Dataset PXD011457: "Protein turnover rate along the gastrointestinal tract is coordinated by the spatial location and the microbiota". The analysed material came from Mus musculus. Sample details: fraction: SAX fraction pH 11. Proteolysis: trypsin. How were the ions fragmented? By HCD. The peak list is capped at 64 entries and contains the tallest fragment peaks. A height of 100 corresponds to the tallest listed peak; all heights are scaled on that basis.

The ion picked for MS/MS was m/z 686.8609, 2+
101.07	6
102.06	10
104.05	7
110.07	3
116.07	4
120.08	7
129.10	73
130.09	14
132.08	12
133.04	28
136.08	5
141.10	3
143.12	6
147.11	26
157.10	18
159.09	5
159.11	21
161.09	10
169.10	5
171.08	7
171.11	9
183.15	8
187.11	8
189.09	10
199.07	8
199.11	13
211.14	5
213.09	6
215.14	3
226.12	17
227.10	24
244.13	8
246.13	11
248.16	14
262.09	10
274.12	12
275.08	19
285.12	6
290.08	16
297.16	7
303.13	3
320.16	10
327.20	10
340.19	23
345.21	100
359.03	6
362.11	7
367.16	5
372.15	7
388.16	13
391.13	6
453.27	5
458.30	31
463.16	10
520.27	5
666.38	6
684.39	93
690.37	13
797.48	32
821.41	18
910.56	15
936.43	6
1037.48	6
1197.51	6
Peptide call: TSNC[Carbamidomethyl]LLPELPTK
P(correct): 0.99
Mods: carbamidomethylation on C4
Calculated mass: 1371.7068 Da
Intensity explained: 70%
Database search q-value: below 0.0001
Species: Mus musculus
Precursor neutral mass: 1371.707 Da
Fragment matches: y(1) +K at 147.11, y(2) +T at 248.16, y(3) +P at 345.21, y(4) +L at 458.30, y(6) +PE at 684.39, y(7) +L at 797.48, y(8) +L at 910.56, b(2) +TS at 189.09, b(3) +N at 303.13, b(4) +C[Carbamidomethyl] at 463.16, y(1)-H2O at 129.10, y(1)-NH3 at 130.09, y(3)-H2O at 327.20, y(6)-H2O at 666.38, b(2)-H2O at 171.08, b(3)-H2O at 285.12, a(2) at 161.09, internal PT-CO at 171.11, internal LP-CO at 183.15, internal PT at 199.11, internal LP at 211.14, internal PE at 227.10, internal C[Carbamidomethyl]L-CO at 246.13, internal C[Carbamidomethyl]L at 274.12, internal NC[Carbamidomethyl] at 275.08, internal LPE at 340.19, internal SNC[Carbamidomethyl] at 362.11, internal NC[Carbamidomethyl]L at 388.16, internal LLPE at 453.27, imm(E) at 102.06, imm(C(cam)) at 133.04